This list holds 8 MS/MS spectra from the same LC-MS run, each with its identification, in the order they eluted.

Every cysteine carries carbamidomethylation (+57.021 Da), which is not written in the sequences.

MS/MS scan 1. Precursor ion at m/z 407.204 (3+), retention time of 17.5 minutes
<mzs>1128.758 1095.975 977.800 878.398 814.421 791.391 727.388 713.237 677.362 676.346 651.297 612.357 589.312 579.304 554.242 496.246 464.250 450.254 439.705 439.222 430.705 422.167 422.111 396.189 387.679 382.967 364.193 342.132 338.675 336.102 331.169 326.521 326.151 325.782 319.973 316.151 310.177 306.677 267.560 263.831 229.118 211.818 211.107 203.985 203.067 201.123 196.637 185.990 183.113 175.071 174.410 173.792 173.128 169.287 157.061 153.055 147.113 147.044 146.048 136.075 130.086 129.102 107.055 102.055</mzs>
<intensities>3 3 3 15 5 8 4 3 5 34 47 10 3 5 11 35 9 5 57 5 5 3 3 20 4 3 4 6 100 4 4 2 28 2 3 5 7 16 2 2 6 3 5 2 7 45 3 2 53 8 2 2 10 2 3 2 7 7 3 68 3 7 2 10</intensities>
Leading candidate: EVLSDPEM[+15.9949]RK
Assignment confidence: 99%
Also possible: none
Formula: C50H86N14O19S
Bonds covered: 5 of 9
Protein's organism: Homo sapiens
Fragment assignments: 102.055 = a1 | 129.102 = y1-H2O | 130.086 = y1-NH3 | 147.113 = y1 | 175.071 = internal-SD-CO | 201.123 = a2 | 203.067 = internal-SD | 211.107 = b2-H2O | 229.118 = b2 | 306.677 = y5-CH4SO^2+ | 316.151 = internal-LSD | 331.169 = y8^3+ | 338.675 = y5^2+ | 387.679 = y6-NH3^2+ | 396.189 = y6^2+ | 439.705 = y7^2+ | 464.250 = y8-CH4SO^2+ | 496.246 = y8^2+ | 676.346 = y5 | 878.398 = y7

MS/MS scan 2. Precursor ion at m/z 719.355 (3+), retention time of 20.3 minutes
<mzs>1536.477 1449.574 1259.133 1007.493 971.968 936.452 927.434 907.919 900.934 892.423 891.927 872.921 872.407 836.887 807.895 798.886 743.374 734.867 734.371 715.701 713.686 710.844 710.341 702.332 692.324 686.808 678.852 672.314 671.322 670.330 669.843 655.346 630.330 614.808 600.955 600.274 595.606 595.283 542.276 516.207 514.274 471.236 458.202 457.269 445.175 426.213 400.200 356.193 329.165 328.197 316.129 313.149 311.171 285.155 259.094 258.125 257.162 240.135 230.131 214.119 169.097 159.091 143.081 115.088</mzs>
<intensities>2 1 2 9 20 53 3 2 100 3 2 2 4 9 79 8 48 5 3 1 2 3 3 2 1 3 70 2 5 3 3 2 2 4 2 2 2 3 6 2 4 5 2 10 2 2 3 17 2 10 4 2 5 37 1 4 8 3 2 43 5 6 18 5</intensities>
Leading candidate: AAAAAWEEPSSGN[+0.9840]GTARAGPRK
Assignment confidence: 90%
Also possible: none
Formula: C90H142N30O32
Bonds covered: 9 of 21
Protein's organism: Homo sapiens
Fragment assignments: 115.088 = a2 | 143.081 = b2 | 159.091 = W immonium | 214.119 = b3 | 230.131 = internal-AW-CO | 257.162 = a4 | 258.125 = internal-AW | 259.094 = internal-EE | 285.155 = b4 | 316.129 = internal-WE | 328.197 = a5 | 356.193 = b5 | 400.200 = internal-AAAW | 445.175 = internal-WEE | 457.269 = y9^2+ | 458.202 = internal-AAWE | 514.274 = a6 | 516.207 = internal-AWEE | 542.276 = b6 | 630.330 = y13^2+ | 669.843 = y14-H2O^2+ | 678.852 = y14^2+ | 734.371 = y15-H2O^2+ | 734.867 = y15-NH3^2+ | 743.374 = y15^2+ | 798.886 = y16-H2O^2+ | 807.895 = y16^2+ | 891.927 = y17-H2O^2+ | 892.423 = y17-NH3^2+ | 900.934 = y17^2+ | 936.452 = y18^2+ | 971.968 = y19^2+ | 1007.493 = y20^2+

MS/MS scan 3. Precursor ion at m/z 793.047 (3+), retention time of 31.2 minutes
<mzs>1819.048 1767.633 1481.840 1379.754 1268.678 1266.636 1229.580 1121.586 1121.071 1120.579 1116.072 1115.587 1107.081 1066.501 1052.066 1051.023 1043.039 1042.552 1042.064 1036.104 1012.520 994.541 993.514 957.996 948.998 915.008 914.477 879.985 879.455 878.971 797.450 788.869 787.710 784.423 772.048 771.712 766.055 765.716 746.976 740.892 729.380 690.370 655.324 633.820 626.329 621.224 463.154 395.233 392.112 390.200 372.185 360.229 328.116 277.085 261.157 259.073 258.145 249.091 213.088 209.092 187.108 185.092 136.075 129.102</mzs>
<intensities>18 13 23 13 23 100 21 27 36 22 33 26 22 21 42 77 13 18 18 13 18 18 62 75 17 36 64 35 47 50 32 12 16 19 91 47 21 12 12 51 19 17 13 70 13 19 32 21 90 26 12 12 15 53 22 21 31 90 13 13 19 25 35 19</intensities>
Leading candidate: M[+15.9949]EDASAYLTLPSYRHHVENK
Assignment confidence: 99%
Also possible: none
Formula: C103H157N29O34S
Bonds covered: 11 of 19
Protein's organism: Homo sapiens
Fragment assignments: 129.102 = y1-H2O | 136.075 = Y immonium | 185.092 = internal-PS | 213.088 = b2-CH4SO | 249.091 = a2 | 259.073 = b2-H2O | 261.157 = y2 | 277.085 = b2 | 328.116 = b3-CH4SO | 372.185 = y3-H2O | 390.200 = y3 | 392.112 = b3 | 463.154 = b4 | 621.224 = b6 | 626.329 = y5 | 633.820 = y10^2+ | 690.370 = y11^2+ | 740.892 = y12^2+ | 771.712 = p-CH4SO^3+ | 772.048 = p-CH4SO^3+ isotope | 878.971 = y14^2+ | 914.477 = y15^2+ | 948.998 = y16-H2O^2+ | 957.996 = y16^2+ | 993.514 = y17^2+ | 1051.023 = y18^2+ | 1266.636 = y10

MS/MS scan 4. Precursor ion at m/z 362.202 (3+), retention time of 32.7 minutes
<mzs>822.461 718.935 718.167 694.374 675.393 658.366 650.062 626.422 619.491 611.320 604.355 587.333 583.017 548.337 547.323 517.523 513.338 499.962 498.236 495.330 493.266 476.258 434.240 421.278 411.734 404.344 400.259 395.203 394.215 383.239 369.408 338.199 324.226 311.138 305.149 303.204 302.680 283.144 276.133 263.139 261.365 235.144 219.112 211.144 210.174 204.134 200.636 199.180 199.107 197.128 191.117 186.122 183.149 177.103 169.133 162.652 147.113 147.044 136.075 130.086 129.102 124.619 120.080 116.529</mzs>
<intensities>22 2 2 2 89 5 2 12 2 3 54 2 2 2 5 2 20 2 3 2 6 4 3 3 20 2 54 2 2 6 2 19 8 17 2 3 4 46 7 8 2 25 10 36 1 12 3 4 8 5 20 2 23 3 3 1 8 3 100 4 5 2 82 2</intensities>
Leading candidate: VYFAGFPRK
Assignment confidence: 99%
Also possible: none
Formula: C54H77N13O11
Bonds covered: 6 of 8
Protein's organism: Homo sapiens
Fragment assignments: 120.080 = F immonium | 129.102 = y1-H2O | 130.086 = y1-NH3 | 136.075 = Y immonium | 147.113 = y1 | 191.117 = internal-FA-CO | 200.636 = y3^2+ | 219.112 = internal-FA | 235.144 = a2 | 263.139 = b2 | 276.133 = internal-FAG | 283.144 = internal-YF-CO | 302.680 = y5^2+ | 311.138 = internal-YF | 338.199 = y6^2+ | 383.239 = y3-NH3 | 411.734 = y7^2+ | 493.266 = y8^2+ | 587.333 = y5-NH3 | 604.355 = y5 | 658.366 = y6-NH3 | 675.393 = y6 | 822.461 = y7

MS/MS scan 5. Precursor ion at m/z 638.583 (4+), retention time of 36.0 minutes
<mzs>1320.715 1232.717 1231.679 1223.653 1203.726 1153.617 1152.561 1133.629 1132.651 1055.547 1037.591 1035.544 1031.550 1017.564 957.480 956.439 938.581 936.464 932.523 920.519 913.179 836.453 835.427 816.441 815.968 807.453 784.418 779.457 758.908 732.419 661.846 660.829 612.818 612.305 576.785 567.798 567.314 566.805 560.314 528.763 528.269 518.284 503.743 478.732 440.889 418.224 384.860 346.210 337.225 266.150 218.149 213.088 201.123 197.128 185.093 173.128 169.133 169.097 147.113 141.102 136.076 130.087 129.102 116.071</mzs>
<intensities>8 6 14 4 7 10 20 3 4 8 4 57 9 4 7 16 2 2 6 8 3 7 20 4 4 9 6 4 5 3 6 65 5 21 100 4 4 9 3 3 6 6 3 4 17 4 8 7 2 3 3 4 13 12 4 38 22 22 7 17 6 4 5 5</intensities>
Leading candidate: SIYTRSVIDPVPAPVGDSHVDGAAK
Assignment confidence: 99%
Also possible: none
Formula: C112H179N31O37
Bonds covered: 13 of 24
Protein's organism: Homo sapiens
Fragment assignments: 129.102 = y1-H2O | 130.087 = y1-NH3 | 136.076 = Y immonium | 141.102 = internal-PA-CO | 147.113 = y1 | 169.097 = internal-PA | 169.133 = internal-PV-CO | 173.128 = a2 | 185.093 = internal-DP-CO | 197.128 = internal-PV | 201.123 = b2 | 213.088 = internal-DP | 218.149 = y2 | 266.150 = internal-PAP | 346.210 = y4 | 384.860 = y12^3+ | 440.889 = y14^3+ | 478.732 = y10^2+ | 518.284 = b9^2+ | 528.269 = y11^2+ | 560.314 = y6 | 566.805 = b10^2+ | 576.785 = y12^2+ | 612.305 = y13^2+ | 660.829 = y14^2+ | 784.418 = y23^3+ | 920.519 = b8 | 956.439 = y10 | 957.480 = y20-NH3^2+ | 1035.544 = b9 | 1152.561 = y12 | 1223.653 = y24-H2O^2+ | 1231.679 = b11

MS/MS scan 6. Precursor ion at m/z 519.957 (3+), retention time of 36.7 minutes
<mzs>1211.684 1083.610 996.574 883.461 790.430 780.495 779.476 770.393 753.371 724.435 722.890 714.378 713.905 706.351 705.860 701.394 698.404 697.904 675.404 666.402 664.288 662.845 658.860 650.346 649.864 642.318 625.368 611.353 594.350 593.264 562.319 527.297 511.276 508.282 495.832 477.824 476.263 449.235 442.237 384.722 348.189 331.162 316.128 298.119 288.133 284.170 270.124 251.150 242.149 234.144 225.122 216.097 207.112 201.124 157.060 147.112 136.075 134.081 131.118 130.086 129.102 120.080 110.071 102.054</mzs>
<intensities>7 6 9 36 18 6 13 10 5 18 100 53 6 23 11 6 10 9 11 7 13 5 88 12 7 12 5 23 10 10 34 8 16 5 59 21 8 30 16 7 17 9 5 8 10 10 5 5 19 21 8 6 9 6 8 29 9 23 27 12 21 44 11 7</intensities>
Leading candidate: LQERLQDILTNSK
Assignment confidence: 99%
Also possible: none
Formula: C66H116N20O23
Bonds covered: 11 of 12
Protein's organism: Homo sapiens
Fragment assignments: 102.054 = E immonium | 129.102 = y1-H2O | 130.086 = y1-NH3 | 147.112 = y1 | 216.097 = internal-TN | 225.122 = y4^2+ | 234.144 = y2 | 242.149 = b2 | 331.162 = y3-NH3 | 348.189 = y3 | 384.722 = b6^2+ | 442.237 = b7^2+ | 449.235 = y4 | 527.297 = b4 | 562.319 = y5 | 594.350 = y10^2+ | 649.864 = y11-H2O^2+ | 650.346 = y11-NH3^2+ | 658.860 = y11^2+ | 675.404 = y6 | 714.378 = y12-NH3^2+ | 722.890 = y12^2+ | 790.430 = y7 | 883.461 = b7

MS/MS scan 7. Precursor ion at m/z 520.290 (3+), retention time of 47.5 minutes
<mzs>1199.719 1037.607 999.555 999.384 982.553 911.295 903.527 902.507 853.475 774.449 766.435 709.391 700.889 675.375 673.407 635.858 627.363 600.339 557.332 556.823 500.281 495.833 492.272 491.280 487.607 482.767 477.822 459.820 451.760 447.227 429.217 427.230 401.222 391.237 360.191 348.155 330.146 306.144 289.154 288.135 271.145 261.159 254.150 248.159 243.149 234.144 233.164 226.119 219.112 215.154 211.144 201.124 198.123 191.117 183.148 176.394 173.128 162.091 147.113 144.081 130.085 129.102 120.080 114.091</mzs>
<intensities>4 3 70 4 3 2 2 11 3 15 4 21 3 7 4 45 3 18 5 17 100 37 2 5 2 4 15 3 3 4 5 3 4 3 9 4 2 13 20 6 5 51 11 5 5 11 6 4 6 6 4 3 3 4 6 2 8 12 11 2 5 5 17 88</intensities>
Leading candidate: [+42.0106]-VFASLPQVERGVSK
Assignment confidence: 99%
Also possible: none
Formula: C70H115N19O21
Bonds covered: 10 of 13
Protein's organism: Homo sapiens
Fragment assignments: 114.091 = a1 | 120.080 = F immonium | 129.102 = y1-H2O | 130.085 = y1-NH3 | 147.113 = y1 | 173.128 = internal-SL-CO | 183.148 = internal-LP-CO | 191.117 = internal-FA-CO | 198.123 = internal-PQ-CO | 201.124 = internal-SL | 211.144 = internal-LP | 219.112 = internal-FA | 226.119 = internal-PQ | 234.144 = y2 | 261.159 = a2 | 271.145 = b2-H2O | 288.135 = internal-FAS-H2O | 289.154 = b2 | 306.144 = internal-FAS | 360.191 = b3 | 429.217 = b4-H2O | 447.227 = b4 | 451.760 = y8^2+ | 491.280 = y9-H2O^2+ | 500.281 = y9^2+ | 556.823 = y10^2+ | 600.339 = y11^2+ | 635.858 = y12^2+ | 675.375 = y6 | 709.391 = y13^2+ | 774.449 = y7 | 902.507 = y8 | 999.555 = y9

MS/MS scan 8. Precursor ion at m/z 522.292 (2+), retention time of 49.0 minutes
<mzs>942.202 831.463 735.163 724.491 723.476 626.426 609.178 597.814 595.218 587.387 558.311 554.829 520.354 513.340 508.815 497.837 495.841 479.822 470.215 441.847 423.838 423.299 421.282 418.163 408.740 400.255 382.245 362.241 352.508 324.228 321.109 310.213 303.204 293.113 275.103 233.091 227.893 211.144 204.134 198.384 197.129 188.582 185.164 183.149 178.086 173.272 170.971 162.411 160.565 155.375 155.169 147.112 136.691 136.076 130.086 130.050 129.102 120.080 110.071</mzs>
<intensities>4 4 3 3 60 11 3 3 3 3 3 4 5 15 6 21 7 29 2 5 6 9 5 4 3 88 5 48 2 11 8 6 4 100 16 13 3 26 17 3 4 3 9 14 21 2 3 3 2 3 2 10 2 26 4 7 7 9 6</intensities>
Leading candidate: [+42.0106]-DYPLIPVGK
Assignment confidence: 99%
Also possible: none
Formula: C50H78N10O14
Bonds covered: 7 of 8
Protein's organism: Homo sapiens
Fragment assignments: 129.102 = y1-H2O | 130.050 = a1 | 130.086 = y1-NH3 | 136.076 = Y immonium | 147.112 = y1 | 183.149 = internal-PL-CO | 197.129 = internal-PV | 204.134 = y2 | 211.144 = internal-PL | 293.113 = a2 | 303.204 = y3 | 310.213 = internal-IPV | 321.109 = b2 | 324.228 = internal-PLI | 362.241 = y7^2+ | 382.245 = y4-H2O | 400.255 = y4 | 418.163 = b3 | 421.282 = internal-PLIP | 423.299 = internal-LIPV | 513.340 = y5 | 626.426 = y6 | 723.476 = y7

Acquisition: Sample species: Homo sapiens. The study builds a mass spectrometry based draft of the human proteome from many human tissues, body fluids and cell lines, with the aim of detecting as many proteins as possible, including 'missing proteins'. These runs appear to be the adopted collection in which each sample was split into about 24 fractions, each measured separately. Proteins were subjected to digestion with trypsin. For these spectra the fragmentation method was HCD.